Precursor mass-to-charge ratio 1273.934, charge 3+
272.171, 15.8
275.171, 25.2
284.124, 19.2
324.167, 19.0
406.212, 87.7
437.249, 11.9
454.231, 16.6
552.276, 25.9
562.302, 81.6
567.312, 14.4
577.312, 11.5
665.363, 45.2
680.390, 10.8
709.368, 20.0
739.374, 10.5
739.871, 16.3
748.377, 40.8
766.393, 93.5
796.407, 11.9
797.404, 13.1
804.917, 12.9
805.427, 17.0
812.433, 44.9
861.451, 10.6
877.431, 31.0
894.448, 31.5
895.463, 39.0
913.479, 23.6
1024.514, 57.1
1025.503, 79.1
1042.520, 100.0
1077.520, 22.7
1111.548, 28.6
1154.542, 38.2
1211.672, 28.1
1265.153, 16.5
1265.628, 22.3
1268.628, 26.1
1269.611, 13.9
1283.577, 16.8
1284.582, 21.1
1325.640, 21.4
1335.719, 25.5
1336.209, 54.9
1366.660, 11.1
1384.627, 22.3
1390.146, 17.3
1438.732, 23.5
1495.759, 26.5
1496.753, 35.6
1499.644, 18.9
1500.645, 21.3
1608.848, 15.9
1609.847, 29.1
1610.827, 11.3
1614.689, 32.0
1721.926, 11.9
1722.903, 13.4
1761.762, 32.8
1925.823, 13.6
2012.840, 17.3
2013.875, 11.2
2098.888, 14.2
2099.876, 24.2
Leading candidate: VSHIDLFTEPEGLGILSSYFDDTEEMQGFGVMQK
Certainty: confident
Other candidates: none in contention
PTMs: none
Share of listed intensity explained: 78%
Peak identities:
- y2, 275.171
- int PEG, 284.124
- b3, 324.167
- y3, 406.212
- b4, 437.249
- int PEGLG, 454.231
- b5, 552.276
- y5, 562.302
- int PEGLGI, 567.312
- b6, 665.363
- y6, 709.368
- b14-H2O++, 739.374
- b14-H2O++ 13C, 739.871
- b14++, 748.377
- y7, 766.393
- b15++, 804.917
- b7, 812.433
- b16++, 861.451
- y8-NH3, 877.431
- y8, 894.448
- b8-H2O, 895.463
- b8, 913.479
- b9-H2O, 1024.514
- y9, 1025.503
- b9, 1042.520
- y10, 1154.542
- b11, 1268.628
- y11, 1283.577
- y11 13C, 1284.582
- b12, 1325.640
- y12, 1384.627
- b13, 1438.732
- b14, 1495.759
- b14 13C, 1496.753
- y13, 1499.644
- y13 13C, 1500.645
- b15, 1608.848
- b15 13C, 1609.847
- y14, 1614.689
- b16, 1721.926
- y15, 1761.762
- y18, 2098.888
- y18 13C, 2099.876

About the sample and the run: Species in the dataset: Homo sapiens and Mus musculus. The peptides come from proteins digested with trypsin. Source instrument: Q Exactive.